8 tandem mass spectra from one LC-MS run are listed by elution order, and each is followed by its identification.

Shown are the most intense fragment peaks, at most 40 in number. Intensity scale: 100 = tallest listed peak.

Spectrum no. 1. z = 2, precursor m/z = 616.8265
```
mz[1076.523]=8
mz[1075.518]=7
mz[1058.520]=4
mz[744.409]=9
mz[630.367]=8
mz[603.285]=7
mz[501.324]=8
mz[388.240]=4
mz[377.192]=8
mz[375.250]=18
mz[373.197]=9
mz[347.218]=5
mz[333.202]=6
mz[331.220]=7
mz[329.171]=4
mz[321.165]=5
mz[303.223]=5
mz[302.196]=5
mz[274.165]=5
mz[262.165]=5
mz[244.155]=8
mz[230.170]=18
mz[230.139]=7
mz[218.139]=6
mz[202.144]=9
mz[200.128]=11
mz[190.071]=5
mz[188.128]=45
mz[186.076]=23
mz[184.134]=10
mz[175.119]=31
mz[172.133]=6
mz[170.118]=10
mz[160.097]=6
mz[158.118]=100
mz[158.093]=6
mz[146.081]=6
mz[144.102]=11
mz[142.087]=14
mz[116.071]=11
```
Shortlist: {"(tmt)-TGLENAQDR": 0.99}
Chemical formula: C47[13C]4H86N15[15N]O19
Mass error: +2.0 ppm
Bond coverage: 6 of 8
Peak assignments:
```
mz[1076.523]=8 = n/a
mz[1075.518]=7 = n/a
mz[1058.520]=4 = n/a
mz[744.409]=9 = b5
mz[630.367]=8 = b4
mz[603.285]=7 = y5
mz[501.324]=8 = b3
mz[388.240]=4 = b2
mz[377.192]=8 = n/a
mz[375.250]=18 = n/a
mz[373.197]=9 = n/a
mz[347.218]=5 = n/a
mz[333.202]=6 = n/a
mz[331.220]=7 = b1
mz[329.171]=4 = n/a
mz[321.165]=5 = n/a
mz[303.223]=5 = a1
mz[302.196]=5 = n/a
mz[274.165]=5 = n/a
mz[262.165]=5 = n/a
mz[244.155]=8 = n/a
mz[230.170]=18 = whole tag
mz[230.139]=7 = n/a
mz[218.139]=6 = n/a
mz[202.144]=9 = n/a
mz[200.128]=11 = n/a
mz[190.071]=5 = n/a
mz[188.128]=45 = n/a
mz[186.076]=23 = n/a
mz[184.134]=10 = n/a
mz[175.119]=31 = y1
mz[172.133]=6 = n/a
mz[170.118]=10 = n/a
mz[160.097]=6 = n/a
mz[158.118]=100 = n/a
mz[158.093]=6 = y1-NH3
mz[146.081]=6 = n/a
mz[144.102]=11 = n/a
mz[142.087]=14 = n/a
mz[116.071]=11 = n/a
```

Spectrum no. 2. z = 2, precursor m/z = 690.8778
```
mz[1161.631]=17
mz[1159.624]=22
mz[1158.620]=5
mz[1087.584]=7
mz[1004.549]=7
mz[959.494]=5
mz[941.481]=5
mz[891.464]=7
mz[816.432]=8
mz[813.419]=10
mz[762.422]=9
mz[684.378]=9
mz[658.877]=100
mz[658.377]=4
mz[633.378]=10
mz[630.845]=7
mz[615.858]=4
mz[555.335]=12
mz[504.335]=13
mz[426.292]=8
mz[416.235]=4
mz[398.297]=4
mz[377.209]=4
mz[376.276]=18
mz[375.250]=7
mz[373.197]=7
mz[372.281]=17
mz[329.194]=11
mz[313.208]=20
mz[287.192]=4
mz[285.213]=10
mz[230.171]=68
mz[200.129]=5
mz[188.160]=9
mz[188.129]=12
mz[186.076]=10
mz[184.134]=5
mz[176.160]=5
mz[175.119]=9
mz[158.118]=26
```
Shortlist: {"(tmt)-M(ox)IEEEQK(tmt)": 0.90}
Chemical formula: C53[13C]8H103N11[15N]2O20S
Mass error: +2.8 ppm
Bond coverage: 6 of 6
Peak assignments:
```
mz[1161.631]=17 = n/a
mz[1159.624]=22 = n/a
mz[1158.620]=5 = n/a
mz[1087.584]=7 = n/a
mz[1004.549]=7 = y6
mz[959.494]=5 = n/a
mz[941.481]=5 = b6-CH4SO
mz[891.464]=7 = y5
mz[816.432]=8 = n/a
mz[813.419]=10 = b5-CH4SO
mz[762.422]=9 = y4
mz[684.378]=9 = b4-CH4SO
mz[658.877]=100 = parent-CH4SO(2+)
mz[658.377]=4 = n/a
mz[633.378]=10 = y3
mz[630.845]=7 = n/a
mz[615.858]=4 = n/a
mz[555.335]=12 = b3-CH4SO
mz[504.335]=13 = y2
mz[426.292]=8 = b2-CH4SO
mz[416.235]=4 = n/a
mz[398.297]=4 = n/a
mz[377.209]=4 = b1
mz[376.276]=18 = y1
mz[375.250]=7 = n/a
mz[373.197]=7 = y4-NH3(2+)
mz[372.281]=17 = n/a
mz[329.194]=11 = n/a
mz[313.208]=20 = n/a
mz[287.192]=4 = n/a
mz[285.213]=10 = n/a
mz[230.171]=68 = whole tag
mz[200.129]=5 = n/a
mz[188.160]=9 = n/a
mz[188.129]=12 = n/a
mz[186.076]=10 = n/a
mz[184.134]=5 = n/a
mz[176.160]=5 = n/a
mz[175.119]=9 = n/a
mz[158.118]=26 = n/a
```

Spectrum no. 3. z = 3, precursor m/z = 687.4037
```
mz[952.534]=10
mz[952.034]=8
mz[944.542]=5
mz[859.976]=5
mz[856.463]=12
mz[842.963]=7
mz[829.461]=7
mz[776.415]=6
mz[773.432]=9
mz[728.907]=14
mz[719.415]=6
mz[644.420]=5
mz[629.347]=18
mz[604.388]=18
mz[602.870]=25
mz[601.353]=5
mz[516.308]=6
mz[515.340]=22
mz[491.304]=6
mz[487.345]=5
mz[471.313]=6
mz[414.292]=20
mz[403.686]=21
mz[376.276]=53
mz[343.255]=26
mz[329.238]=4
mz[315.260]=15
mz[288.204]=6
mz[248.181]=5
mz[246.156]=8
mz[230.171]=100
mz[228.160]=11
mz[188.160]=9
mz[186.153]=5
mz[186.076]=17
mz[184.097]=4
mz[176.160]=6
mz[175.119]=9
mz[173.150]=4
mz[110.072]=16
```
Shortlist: {"(tmt)-LATPEDK(tmt)QDIDK(tmt)": 0.99}
Chemical formula: C82[13C]12H157N18[15N]3O29
Mass error: +6.0 ppm
Bond coverage: 8 of 11
Peak assignments:
```
mz[952.534]=10 = n/a
mz[952.034]=8 = n/a
mz[944.542]=5 = n/a
mz[859.976]=5 = n/a
mz[856.463]=12 = b6
mz[842.963]=7 = b11(2+)
mz[829.461]=7 = y5-H2O
mz[776.415]=6 = n/a
mz[773.432]=9 = y9(2+)
mz[728.907]=14 = b9(2+)
mz[719.415]=6 = y4
mz[644.420]=5 = n/a
mz[629.347]=18 = n/a
mz[604.388]=18 = y3
mz[602.870]=25 = y6(2+)
mz[601.353]=5 = int(DK(tmt)Q)
mz[516.308]=6 = n/a
mz[515.340]=22 = b3
mz[491.304]=6 = y2
mz[487.345]=5 = a3
mz[471.313]=6 = n/a
mz[414.292]=20 = b2
mz[403.686]=21 = n/a
mz[376.276]=53 = y1
mz[343.255]=26 = b1
mz[329.238]=4 = n/a
mz[315.260]=15 = a1
mz[288.204]=6 = n/a
mz[248.181]=5 = n/a
mz[246.156]=8 = y2(2+)
mz[230.171]=100 = whole tag
mz[228.160]=11 = n/a
mz[188.160]=9 = n/a
mz[186.153]=5 = n/a
mz[186.076]=17 = n/a
mz[184.097]=4 = n/a
mz[176.160]=6 = n/a
mz[175.119]=9 = n/a
mz[173.150]=4 = n/a
mz[110.072]=16 = n/a
```

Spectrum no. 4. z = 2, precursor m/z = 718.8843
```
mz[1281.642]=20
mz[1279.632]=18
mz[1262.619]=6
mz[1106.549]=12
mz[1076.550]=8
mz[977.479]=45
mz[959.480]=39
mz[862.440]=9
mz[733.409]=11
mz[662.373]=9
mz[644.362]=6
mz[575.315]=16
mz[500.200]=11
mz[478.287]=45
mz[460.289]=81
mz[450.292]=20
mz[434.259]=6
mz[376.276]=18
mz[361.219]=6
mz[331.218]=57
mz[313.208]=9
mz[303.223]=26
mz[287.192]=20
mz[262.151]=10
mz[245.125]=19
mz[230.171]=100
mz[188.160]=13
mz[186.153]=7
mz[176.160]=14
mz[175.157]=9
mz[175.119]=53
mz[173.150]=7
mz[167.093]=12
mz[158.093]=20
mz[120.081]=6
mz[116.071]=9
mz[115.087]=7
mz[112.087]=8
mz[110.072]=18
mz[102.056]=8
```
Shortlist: {"(tmt)-TFPSAEDVVSR": 0.99}
Chemical formula: C60[13C]4H102N15[15N]O21
Mass error: +2.1 ppm
Bond coverage: 9 of 10
Peak assignments:
```
mz[1281.642]=20 = n/a
mz[1279.632]=18 = n/a
mz[1262.619]=6 = n/a
mz[1106.549]=12 = y10
mz[1076.550]=8 = b8
mz[977.479]=45 = b7
mz[959.480]=39 = y9
mz[862.440]=9 = n/a
mz[733.409]=11 = b5
mz[662.373]=9 = b4
mz[644.362]=6 = b4-H2O
mz[575.315]=16 = y5
mz[500.200]=11 = int(PSAED)
mz[478.287]=45 = b2
mz[460.289]=81 = y4
mz[450.292]=20 = a2
mz[434.259]=6 = n/a
mz[376.276]=18 = n/a
mz[361.219]=6 = y3
mz[331.218]=57 = b1
mz[313.208]=9 = n/a
mz[303.223]=26 = a1
mz[287.192]=20 = n/a
mz[262.151]=10 = y2
mz[245.125]=19 = y2-NH3
mz[230.171]=100 = whole tag
mz[188.160]=13 = n/a
mz[186.153]=7 = n/a
mz[176.160]=14 = n/a
mz[175.157]=9 = n/a
mz[175.119]=53 = y1
mz[173.150]=7 = n/a
mz[167.093]=12 = n/a
mz[158.093]=20 = y1-NH3
mz[120.081]=6 = imm(F)
mz[116.071]=9 = n/a
mz[115.087]=7 = n/a
mz[112.087]=8 = imm(R-NH3)
mz[110.072]=18 = n/a
mz[102.056]=8 = imm(E)
```

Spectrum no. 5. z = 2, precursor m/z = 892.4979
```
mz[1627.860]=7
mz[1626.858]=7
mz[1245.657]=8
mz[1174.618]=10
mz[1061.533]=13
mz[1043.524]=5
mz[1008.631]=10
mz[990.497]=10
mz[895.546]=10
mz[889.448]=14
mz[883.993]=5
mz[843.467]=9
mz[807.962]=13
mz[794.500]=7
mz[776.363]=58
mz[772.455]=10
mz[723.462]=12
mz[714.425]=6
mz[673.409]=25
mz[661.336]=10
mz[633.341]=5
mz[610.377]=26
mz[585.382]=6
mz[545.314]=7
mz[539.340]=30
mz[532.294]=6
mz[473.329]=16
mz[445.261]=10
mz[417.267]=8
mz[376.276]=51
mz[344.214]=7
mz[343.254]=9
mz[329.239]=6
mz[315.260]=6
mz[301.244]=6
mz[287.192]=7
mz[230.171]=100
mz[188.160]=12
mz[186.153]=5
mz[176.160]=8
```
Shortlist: {"(tmt)-GGTSEDITALAYK(tmt)": 0.99}
Chemical formula: C73[13C]8H132N16[15N]2O26
Mass error: +2.4 ppm
Bond coverage: 12 of 12
Peak assignments:
```
mz[1627.860]=7 = n/a
mz[1626.858]=7 = n/a
mz[1245.657]=8 = b11
mz[1174.618]=10 = b10
mz[1061.533]=13 = b9
mz[1043.524]=5 = b9-H2O
mz[1008.631]=10 = y7
mz[990.497]=10 = b8
mz[895.546]=10 = y6
mz[889.448]=14 = b7
mz[883.993]=5 = n/a
mz[843.467]=9 = n/a
mz[807.962]=13 = n/a
mz[794.500]=7 = y5
mz[776.363]=58 = b6
mz[772.455]=10 = n/a
mz[723.462]=12 = y4
mz[714.425]=6 = n/a
mz[673.409]=25 = n/a
mz[661.336]=10 = b5
mz[633.341]=5 = a5
mz[610.377]=26 = y3
mz[585.382]=6 = n/a
mz[545.314]=7 = n/a
mz[539.340]=30 = y2
mz[532.294]=6 = b4
mz[473.329]=16 = n/a
mz[445.261]=10 = b3
mz[417.267]=8 = a3
mz[376.276]=51 = y1
mz[344.214]=7 = b2
mz[343.254]=9 = n/a
mz[329.239]=6 = n/a
mz[315.260]=6 = n/a
mz[301.244]=6 = n/a
mz[287.192]=7 = b1
mz[230.171]=100 = whole tag
mz[188.160]=12 = n/a
mz[186.153]=5 = n/a
mz[176.160]=8 = n/a
```

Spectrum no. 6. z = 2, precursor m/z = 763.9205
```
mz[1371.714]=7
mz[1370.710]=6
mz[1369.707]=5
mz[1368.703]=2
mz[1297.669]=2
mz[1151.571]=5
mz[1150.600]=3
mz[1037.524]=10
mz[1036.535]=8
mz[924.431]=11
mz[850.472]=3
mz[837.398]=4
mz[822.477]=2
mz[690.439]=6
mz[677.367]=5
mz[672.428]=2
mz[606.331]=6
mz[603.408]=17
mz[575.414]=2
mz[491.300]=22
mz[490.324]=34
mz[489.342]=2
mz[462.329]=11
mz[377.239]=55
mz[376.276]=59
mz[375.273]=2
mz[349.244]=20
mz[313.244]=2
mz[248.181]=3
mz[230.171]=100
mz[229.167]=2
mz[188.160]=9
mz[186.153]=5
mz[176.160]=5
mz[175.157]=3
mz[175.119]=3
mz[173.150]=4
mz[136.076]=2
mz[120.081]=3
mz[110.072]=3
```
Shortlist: {"(tmt)-FILSC(cam)ADDK(tmt)": 0.99}
Chemical formula: C62[13C]8H113N13[15N]2O20S
Mass error: +3.2 ppm
Bond coverage: 8 of 8
Peak assignments:
```
mz[1371.714]=7 = n/a
mz[1370.710]=6 = n/a
mz[1369.707]=5 = n/a
mz[1368.703]=2 = n/a
mz[1297.669]=2 = n/a
mz[1151.571]=5 = b8
mz[1150.600]=3 = y8
mz[1037.524]=10 = y7
mz[1036.535]=8 = b7
mz[924.431]=11 = y6
mz[850.472]=3 = b5
mz[837.398]=4 = y5
mz[822.477]=2 = a5
mz[690.439]=6 = b4
mz[677.367]=5 = y4
mz[672.428]=2 = b4-H2O
mz[606.331]=6 = y3
mz[603.408]=17 = b3
mz[575.414]=2 = a3
mz[491.300]=22 = y2
mz[490.324]=34 = b2
mz[489.342]=2 = n/a
mz[462.329]=11 = a2
mz[377.239]=55 = b1
mz[376.276]=59 = y1
mz[375.273]=2 = n/a
mz[349.244]=20 = a1
mz[313.244]=2 = n/a
mz[248.181]=3 = n/a
mz[230.171]=100 = whole tag
mz[229.167]=2 = n/a
mz[188.160]=9 = n/a
mz[186.153]=5 = n/a
mz[176.160]=5 = n/a
mz[175.157]=3 = n/a
mz[175.119]=3 = n/a
mz[173.150]=4 = n/a
mz[136.076]=2 = n/a
mz[120.081]=3 = imm(F)
mz[110.072]=3 = n/a
```

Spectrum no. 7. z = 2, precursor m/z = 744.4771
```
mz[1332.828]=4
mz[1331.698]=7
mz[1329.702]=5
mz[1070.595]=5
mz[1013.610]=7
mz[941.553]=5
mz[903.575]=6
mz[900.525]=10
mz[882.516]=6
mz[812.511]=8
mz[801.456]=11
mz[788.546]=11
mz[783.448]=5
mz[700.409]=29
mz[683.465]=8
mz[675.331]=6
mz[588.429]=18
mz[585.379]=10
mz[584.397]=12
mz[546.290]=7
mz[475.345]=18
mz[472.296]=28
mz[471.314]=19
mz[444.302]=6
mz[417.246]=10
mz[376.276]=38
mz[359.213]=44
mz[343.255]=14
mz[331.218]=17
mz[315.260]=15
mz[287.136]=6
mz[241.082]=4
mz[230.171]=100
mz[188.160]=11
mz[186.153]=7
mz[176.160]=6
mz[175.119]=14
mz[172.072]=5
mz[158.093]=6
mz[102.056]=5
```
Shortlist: {"(tmt)-ELIDTVLVK(tmt)": 0.99}
Chemical formula: C63[13C]8H124N12[15N]2O19
Mass error: +1.4 ppm
Bond coverage: 8 of 8
Peak assignments:
```
mz[1332.828]=4 = n/a
mz[1331.698]=7 = n/a
mz[1329.702]=5 = n/a
mz[1070.595]=5 = n/a
mz[1013.610]=7 = b7
mz[941.553]=5 = n/a
mz[903.575]=6 = y6
mz[900.525]=10 = b6
mz[882.516]=6 = b6-H2O
mz[812.511]=8 = n/a
mz[801.456]=11 = b5
mz[788.546]=11 = y5
mz[783.448]=5 = b5-H2O
mz[700.409]=29 = b4
mz[683.465]=8 = n/a
mz[675.331]=6 = n/a
mz[588.429]=18 = y3
mz[585.379]=10 = b3
mz[584.397]=12 = n/a
mz[546.290]=7 = n/a
mz[475.345]=18 = y2
mz[472.296]=28 = b2
mz[471.314]=19 = n/a
mz[444.302]=6 = a2
mz[417.246]=10 = n/a
mz[376.276]=38 = y1
mz[359.213]=44 = b1
mz[343.255]=14 = n/a
mz[331.218]=17 = a1
mz[315.260]=15 = n/a
mz[287.136]=6 = n/a
mz[241.082]=4 = n/a
mz[230.171]=100 = whole tag
mz[188.160]=11 = n/a
mz[186.153]=7 = n/a
mz[176.160]=6 = n/a
mz[175.119]=14 = n/a
mz[172.072]=5 = n/a
mz[158.093]=6 = n/a
mz[102.056]=5 = imm(E)
```

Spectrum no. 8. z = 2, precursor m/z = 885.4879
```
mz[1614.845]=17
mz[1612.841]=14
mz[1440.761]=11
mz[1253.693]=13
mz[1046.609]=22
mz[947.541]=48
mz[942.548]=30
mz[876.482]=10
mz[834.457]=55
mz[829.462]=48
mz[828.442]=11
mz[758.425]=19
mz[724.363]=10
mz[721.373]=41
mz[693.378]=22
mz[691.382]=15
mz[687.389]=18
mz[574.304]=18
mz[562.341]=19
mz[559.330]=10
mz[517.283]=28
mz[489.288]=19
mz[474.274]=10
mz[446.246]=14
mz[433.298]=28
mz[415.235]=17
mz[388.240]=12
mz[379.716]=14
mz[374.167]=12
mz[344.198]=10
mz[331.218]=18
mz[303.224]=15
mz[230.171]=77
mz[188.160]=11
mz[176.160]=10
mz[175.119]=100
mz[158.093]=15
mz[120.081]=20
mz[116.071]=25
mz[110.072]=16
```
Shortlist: {"(tmt)-TGEGFLLVFSVTDR": 0.99}
Chemical formula: C78[13C]4H129N18[15N]O24
Mass error: +2.8 ppm
Bond coverage: 9 of 13
Peak assignments:
```
mz[1614.845]=17 = n/a
mz[1612.841]=14 = n/a
mz[1440.761]=11 = n/a
mz[1253.693]=13 = y11
mz[1046.609]=22 = b8
mz[947.541]=48 = b7
mz[942.548]=30 = n/a
mz[876.482]=10 = parent-H2O(2+)
mz[834.457]=55 = b6
mz[829.462]=48 = n/a
mz[828.442]=11 = n/a
mz[758.425]=19 = n/a
mz[724.363]=10 = y6
mz[721.373]=41 = b5
mz[693.378]=22 = a5
mz[691.382]=15 = n/a
mz[687.389]=18 = n/a
mz[574.304]=18 = b4
mz[562.341]=19 = n/a
mz[559.330]=10 = n/a
mz[517.283]=28 = b3
mz[489.288]=19 = a3
mz[474.274]=10 = n/a
mz[446.246]=14 = n/a
mz[433.298]=28 = n/a
mz[415.235]=17 = n/a
mz[388.240]=12 = b2
mz[379.716]=14 = n/a
mz[374.167]=12 = y3-NH3
mz[344.198]=10 = n/a
mz[331.218]=18 = b1
mz[303.224]=15 = a1
mz[230.171]=77 = whole tag
mz[188.160]=11 = n/a
mz[176.160]=10 = n/a
mz[175.119]=100 = y1
mz[158.093]=15 = y1-NH3
mz[120.081]=20 = imm(F)
mz[116.071]=25 = n/a
mz[110.072]=16 = n/a
```

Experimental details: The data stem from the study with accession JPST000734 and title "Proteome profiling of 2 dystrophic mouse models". Sample origin: Mus musculus. Protein digestion was performed with trypsin. Setup: Q Exactive, HCD.